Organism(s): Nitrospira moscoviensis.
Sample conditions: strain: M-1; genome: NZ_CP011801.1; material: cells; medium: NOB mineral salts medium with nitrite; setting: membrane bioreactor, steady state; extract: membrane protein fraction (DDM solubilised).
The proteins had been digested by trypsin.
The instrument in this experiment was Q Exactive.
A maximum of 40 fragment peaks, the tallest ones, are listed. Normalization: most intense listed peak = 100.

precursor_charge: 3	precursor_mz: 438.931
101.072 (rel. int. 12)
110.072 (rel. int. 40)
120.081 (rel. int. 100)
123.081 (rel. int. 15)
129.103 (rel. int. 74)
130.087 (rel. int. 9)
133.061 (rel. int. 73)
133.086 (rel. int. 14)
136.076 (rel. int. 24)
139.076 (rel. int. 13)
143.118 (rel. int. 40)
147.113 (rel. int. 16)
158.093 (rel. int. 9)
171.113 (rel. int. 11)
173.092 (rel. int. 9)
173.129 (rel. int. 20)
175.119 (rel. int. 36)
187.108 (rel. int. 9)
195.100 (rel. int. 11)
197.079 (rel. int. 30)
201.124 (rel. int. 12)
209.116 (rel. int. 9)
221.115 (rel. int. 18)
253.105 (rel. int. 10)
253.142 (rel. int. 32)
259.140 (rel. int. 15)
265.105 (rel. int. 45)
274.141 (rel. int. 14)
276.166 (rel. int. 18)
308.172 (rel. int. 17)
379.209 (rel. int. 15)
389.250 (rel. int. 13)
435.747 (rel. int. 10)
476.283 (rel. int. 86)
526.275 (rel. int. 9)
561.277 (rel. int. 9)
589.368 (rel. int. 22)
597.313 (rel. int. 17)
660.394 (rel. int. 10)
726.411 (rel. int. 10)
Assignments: 101.072: immonium Q, 143.118: a2, 158.093: y1-NH3, 171.113: b2, 175.119: y1, 259.140: y2-NH3, 276.166: y2, 389.250: y3, 476.283: y4, 589.368: y5, 660.394: y6, 726.411: b7
Top candidate: GIKIDQALSLTR [secure, 99%]
Formula: C57H103N17O18
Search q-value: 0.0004
Protein: Uncharacterized protein (NITMOv2_3773, A0A0K2GH35)
Protein positions: 465-476
Stretches of unproven order: G1-I2, K3-Q6